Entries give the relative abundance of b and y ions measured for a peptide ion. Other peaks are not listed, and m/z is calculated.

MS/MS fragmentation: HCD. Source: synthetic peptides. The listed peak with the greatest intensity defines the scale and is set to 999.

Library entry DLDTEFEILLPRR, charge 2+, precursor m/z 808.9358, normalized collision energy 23
175.119	120	y1
229.118	10	b2
384.266	30	y6^2+
428.273	130	y3
445.193	20	b4
522.322	170	y8^2+
541.357	40	y4
574.235	30	b5
637.367	999	y10^2+
654.441	30	y5
751.422	989	y12^2+
767.525	60	y6
963.431	30	b8
1076.515	50	b9
1189.599	30	b10
1442.753	60	b12

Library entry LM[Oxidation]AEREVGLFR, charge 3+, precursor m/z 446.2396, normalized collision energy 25
261.127	50	b2
322.187	20	y2
373.679	30	b6^2+
423.213	20	b7^2+
438.756	30	y7^2+
492.293	120	y4
503.277	70	y8^2+
538.796	999	y9^2+
591.361	20	y5
612.314	529	y10^2+
746.350	30	b6

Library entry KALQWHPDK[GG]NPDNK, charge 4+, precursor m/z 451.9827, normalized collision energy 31
147.113	100	y1
200.139	30	b2
237.121	669	y4^2+
261.156	549	y2
313.223	30	b3
376.183	240	y3
382.714	80	b6^2+
406.884	20	b9^3+
415.212	50	y6^2+
441.282	20	b4
444.898	20	b10^3+
473.235	999	y4
488.754	170	b8^2+
521.252	100	y8^2+
559.609	20	y13^3+
587.278	60	y5
589.781	30	y9^2+
609.823	270	b9^2+
627.361	30	b5
666.844	100	b10^2+
682.821	30	y10^2+
764.420	210	b6
772.884	20	b12^2+
944.443	20	y7
976.500	40	b8
1041.496	50	y8

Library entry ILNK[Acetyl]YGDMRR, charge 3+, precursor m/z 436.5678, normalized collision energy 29
175.119	80	y1
227.175	50	b2
231.634	130	y3^2+
399.190	80	y6^2+
462.261	90	y3
484.243	130	y7^2+
489.242	40	b8^2+
541.264	999	y8^2+
597.806	809	y9^2+
634.309	20	y5
797.372	20	y6